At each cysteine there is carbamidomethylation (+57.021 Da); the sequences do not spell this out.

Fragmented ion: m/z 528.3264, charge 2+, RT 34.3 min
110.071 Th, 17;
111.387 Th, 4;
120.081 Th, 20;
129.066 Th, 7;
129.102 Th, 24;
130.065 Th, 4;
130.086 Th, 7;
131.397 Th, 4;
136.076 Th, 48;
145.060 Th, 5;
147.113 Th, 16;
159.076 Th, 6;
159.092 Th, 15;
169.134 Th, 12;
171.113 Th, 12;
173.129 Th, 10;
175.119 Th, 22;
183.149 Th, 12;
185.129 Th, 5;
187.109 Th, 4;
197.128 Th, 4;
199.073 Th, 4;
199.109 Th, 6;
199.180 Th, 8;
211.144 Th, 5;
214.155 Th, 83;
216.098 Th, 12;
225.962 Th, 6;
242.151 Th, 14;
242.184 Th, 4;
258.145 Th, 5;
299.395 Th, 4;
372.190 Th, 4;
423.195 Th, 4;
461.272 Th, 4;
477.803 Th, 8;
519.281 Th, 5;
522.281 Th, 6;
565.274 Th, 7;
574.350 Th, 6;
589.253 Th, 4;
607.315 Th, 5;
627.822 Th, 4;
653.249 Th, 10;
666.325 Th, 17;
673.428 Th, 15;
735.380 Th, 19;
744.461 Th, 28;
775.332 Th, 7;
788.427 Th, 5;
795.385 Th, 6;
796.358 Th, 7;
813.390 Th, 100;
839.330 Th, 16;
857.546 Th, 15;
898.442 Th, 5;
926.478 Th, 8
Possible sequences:
1) TPIAVISAGVK (prob. 0.99)
Elemental formula: C48H86N12O14; Calculated mass: 1054.6386 Da; Precursor mass error: -0.4 ppm; Intensity explained: 20%; Bonds covered: 7 of 10; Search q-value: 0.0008
Assignments: y1-H2O+ 129.102, y1-NH3+ 130.086, y1+ 147.113, a2+ 171.113, b2+ 199.109, y5+ 461.272, y10++ 477.803, y6+ 574.350, y7+ 673.428, y8+ 744.461, y9+ 857.546

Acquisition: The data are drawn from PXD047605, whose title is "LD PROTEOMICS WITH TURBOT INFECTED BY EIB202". The biological material was derived from Scophthalmus maximus. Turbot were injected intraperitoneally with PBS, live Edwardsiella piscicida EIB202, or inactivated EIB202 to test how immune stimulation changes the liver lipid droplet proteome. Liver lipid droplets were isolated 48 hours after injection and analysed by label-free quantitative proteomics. The sample: material: liver lipid droplets; time: 48 hours post-injection; treatment: PBS injection (control). Enzyme: trypsin. Acquisition: HCD on Q Exactive HF.